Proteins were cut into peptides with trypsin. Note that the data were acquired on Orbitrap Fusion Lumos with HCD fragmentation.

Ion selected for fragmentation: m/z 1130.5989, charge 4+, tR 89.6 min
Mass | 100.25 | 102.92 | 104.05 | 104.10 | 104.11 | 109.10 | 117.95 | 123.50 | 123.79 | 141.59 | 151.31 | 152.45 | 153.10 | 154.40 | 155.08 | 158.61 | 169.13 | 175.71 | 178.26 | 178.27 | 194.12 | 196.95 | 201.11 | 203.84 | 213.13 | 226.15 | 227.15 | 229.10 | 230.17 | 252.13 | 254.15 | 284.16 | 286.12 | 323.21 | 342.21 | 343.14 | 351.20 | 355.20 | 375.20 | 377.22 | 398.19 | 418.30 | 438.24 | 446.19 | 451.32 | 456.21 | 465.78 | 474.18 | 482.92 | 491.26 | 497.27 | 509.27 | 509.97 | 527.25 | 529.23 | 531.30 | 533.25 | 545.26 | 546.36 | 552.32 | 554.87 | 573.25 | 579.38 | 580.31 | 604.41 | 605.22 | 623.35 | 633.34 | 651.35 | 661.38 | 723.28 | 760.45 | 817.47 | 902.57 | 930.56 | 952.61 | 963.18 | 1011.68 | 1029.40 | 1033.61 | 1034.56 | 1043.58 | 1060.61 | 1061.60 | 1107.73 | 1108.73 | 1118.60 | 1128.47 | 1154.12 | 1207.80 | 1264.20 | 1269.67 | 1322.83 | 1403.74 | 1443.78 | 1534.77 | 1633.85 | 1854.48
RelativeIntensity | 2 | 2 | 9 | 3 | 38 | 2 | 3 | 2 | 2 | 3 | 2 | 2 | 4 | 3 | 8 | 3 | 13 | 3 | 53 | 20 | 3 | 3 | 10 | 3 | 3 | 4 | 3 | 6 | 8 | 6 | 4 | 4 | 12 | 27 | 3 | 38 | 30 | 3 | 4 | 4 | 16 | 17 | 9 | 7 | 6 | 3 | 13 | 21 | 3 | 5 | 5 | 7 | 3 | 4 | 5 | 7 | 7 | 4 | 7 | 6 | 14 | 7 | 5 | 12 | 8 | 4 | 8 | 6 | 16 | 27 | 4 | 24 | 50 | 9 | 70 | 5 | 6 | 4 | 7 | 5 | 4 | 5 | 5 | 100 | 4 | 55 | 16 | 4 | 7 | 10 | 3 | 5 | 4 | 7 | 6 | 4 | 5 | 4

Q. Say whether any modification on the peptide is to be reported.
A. Reportable modification: yes; a TMTpro tag on the N-terminus, a TMTpro tag on K34 and a TMTpro tag on K36.

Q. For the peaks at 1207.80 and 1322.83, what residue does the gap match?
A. The gap comes to 115.03. The residue that fits is aspartate (D), residue mass 115.03.

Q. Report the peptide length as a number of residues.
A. Residues: 36.

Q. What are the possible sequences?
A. [+304.2071]-IQDVGLMPMGGMVPGPVSAAAPASEAAEEEDVPK[+304.2071]QK[+304.2071]
Certainty: 99%

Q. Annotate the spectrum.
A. imm M at 104.05 | internal-PG at 155.08 | internal-MP-CO at 201.11 | internal-MP at 229.10 | internal-PGP at 252.13 | internal-VPG at 254.15 | internal-PVS at 284.16 | internal-PMG at 286.12 | internal-PMGG at 343.14 | internal-VPGP at 351.20 | internal-PVSA at 355.20 | b1 at 418.30 | internal-PGPVS at 438.24 | y1 at 451.32 | internal-PASEA at 456.21 | internal-PMGGM at 474.18 | internal-PVSAAA at 497.27 | internal-PGPVSA at 509.27 | internal-PASEAA at 527.25 | b2 at 546.36 | y4++ at 554.87 | internal-PMGGMV at 573.25 | y2 at 579.38 | y5++ at 604.41 | b3 at 661.38 | b4 at 760.45 | b5 at 817.47 | a6 at 902.57 | b6 at 930.56 | y3 at 1011.68 | a7 at 1033.61 | y13++ at 1034.56 | b7 at 1061.60 | y4 at 1108.73 | y15++ at 1118.60 | y16++ at 1154.12 | y5 at 1207.80 | y6 at 1322.83 | b11 at 1403.74 | y23++ at 1443.78 | b12 at 1534.77 | b13 at 1633.85